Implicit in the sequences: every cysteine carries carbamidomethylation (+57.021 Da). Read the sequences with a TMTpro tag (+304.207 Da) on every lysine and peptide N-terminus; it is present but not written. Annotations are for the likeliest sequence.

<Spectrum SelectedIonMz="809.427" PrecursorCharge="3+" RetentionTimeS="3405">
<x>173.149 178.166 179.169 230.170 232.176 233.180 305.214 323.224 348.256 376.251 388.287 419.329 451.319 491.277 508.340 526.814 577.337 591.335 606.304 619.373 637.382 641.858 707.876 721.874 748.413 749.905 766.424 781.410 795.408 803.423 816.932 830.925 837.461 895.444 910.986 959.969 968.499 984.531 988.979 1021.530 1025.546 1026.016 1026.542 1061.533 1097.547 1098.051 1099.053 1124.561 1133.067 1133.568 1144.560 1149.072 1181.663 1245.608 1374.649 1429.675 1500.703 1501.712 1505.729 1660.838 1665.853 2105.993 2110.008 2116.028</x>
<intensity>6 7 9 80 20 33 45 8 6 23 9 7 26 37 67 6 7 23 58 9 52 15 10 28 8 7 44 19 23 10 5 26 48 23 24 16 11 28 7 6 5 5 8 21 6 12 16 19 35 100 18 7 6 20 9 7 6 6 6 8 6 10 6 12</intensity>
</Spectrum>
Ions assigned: no assignments
Shortlist: no confident match
Neutral mass: 2425.259 Da

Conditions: The biological source of the sample is Homo sapiens. For digestion, trypsin was used. Measured on Orbitrap Exploris 480 (HCD).